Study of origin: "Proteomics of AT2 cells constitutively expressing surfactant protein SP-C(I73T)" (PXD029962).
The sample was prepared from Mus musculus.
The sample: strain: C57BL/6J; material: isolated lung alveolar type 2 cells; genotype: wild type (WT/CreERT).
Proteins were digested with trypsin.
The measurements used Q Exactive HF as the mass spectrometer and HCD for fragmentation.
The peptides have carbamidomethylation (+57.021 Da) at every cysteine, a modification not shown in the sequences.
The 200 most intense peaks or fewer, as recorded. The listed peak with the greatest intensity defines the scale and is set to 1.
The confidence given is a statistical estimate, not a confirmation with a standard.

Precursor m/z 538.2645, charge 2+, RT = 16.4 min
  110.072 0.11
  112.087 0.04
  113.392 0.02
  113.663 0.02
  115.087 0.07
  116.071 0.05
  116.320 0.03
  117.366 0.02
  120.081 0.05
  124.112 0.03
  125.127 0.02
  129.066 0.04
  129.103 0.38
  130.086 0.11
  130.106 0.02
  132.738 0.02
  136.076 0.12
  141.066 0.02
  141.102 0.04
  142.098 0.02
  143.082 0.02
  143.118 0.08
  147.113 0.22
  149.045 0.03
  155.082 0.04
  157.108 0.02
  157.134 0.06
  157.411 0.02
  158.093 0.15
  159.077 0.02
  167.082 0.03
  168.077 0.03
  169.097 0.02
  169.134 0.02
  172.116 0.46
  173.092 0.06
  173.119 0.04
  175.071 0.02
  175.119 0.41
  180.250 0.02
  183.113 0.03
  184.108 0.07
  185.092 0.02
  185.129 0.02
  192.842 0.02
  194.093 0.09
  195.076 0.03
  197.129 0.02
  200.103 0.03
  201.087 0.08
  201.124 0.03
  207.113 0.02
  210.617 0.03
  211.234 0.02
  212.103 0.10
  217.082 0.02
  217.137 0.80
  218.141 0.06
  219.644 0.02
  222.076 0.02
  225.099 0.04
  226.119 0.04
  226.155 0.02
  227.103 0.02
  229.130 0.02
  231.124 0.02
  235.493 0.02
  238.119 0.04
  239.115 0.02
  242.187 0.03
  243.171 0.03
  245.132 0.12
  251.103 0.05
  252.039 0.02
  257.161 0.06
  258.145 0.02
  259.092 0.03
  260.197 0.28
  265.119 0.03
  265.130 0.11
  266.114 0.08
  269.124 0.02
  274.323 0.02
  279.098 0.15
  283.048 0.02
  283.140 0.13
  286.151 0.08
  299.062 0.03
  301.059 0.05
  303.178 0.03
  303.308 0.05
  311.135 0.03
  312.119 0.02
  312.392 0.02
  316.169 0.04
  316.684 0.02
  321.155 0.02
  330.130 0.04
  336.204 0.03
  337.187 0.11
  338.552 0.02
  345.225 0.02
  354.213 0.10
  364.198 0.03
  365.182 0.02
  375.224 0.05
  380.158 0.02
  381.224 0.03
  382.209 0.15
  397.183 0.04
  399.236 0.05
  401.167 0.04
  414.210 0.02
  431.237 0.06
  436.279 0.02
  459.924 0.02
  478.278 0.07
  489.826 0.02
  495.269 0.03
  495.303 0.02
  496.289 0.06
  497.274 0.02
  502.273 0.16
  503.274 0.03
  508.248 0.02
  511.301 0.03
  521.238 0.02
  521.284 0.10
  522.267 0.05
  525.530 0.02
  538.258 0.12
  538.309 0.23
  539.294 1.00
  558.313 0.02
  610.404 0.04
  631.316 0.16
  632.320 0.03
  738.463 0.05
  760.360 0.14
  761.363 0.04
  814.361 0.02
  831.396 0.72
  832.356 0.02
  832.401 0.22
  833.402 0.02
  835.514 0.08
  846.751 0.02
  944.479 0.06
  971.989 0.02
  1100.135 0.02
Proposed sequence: MIAEEAQQR
Match probability: 99%
PTMs: none
Molecular formula: C43H74N14O16S
Calculated monoisotopic mass: 1074.5128 Da
Mass error: +1.5 ppm
Explained intensity: 32%
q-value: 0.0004
Protein: L-2-hydroxyglutarate dehydrogenase, mitochondrial (L2hgdh, Q91YP0)
Location: 453-461
Species: Mus musculus
Residues the ladder does not order: none
Peak labels: 112.087 [immonium R-NH3] | 157.108 [y1-H2O] | 158.093 [y1-NH3] | 175.119 [y1] | 217.137 [a2] | 218.141 [a2 13C] | 245.132 [b2] | 286.151 [y2-NH3] | 303.178 [y2] | 312.119 [internal AEE-H2O] | 316.169 [b3] | 330.130 [internal AEE] | 401.167 [internal AEEA] | 414.210 [y3-NH3] | 431.237 [y3] | 502.273 [y4] | 503.274 [y4 13C] | 631.316 [y5] | 632.320 [y5 13C] | 760.360 [y6] | 761.363 [y6 13C] | 831.396 [y7] | 832.401 [y7 13C] | 833.402 [y7 13C2] | 944.479 [y8]